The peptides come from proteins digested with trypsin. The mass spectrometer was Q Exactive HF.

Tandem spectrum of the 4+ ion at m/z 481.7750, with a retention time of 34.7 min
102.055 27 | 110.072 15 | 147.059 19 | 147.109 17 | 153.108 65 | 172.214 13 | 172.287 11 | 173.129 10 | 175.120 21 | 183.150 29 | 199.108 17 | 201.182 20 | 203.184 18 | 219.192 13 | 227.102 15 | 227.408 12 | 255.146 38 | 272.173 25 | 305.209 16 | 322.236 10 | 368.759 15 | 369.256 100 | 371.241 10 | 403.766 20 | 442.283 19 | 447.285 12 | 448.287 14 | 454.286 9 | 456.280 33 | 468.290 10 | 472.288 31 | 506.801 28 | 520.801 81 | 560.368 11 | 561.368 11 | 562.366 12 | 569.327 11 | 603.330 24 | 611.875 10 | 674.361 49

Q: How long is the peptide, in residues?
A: A total of 11 residues.

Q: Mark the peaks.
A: {"y1": 175.12, "y2": 272.17, "y3": 371.24, "y4": 472.29, "y5": 603.33, "y6": 674.36, "b1²⁺": 369.26, "b2²⁺": 456.28, "b3²⁺": 520.80, "b4²⁺": 569.33, "y2-NH3": 255.15, "y4-H2O": 454.29, "b2-H2O²⁺": 447.29, "int EP-CO": 199.11, "int EP": 227.10, "immonium E": 102.06, "whole tag": 305.21}

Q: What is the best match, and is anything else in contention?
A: [iTRAQ8plex]-K[iTRAQ8plex]C[Propionamide]EPIAMTVPR (strong, 90%)

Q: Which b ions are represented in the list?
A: b1, b2, b3 and b4.

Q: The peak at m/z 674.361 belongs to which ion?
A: The peak at m/z 674.361 comes from y6, that is, the last 6 residues (AMTVPR), charge 1+.

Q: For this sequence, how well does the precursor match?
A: m/z calculated: 481.7797. Resulting error: -9.7 ppm.

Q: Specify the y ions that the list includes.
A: y1, y2, y3, y4, y5 and y6.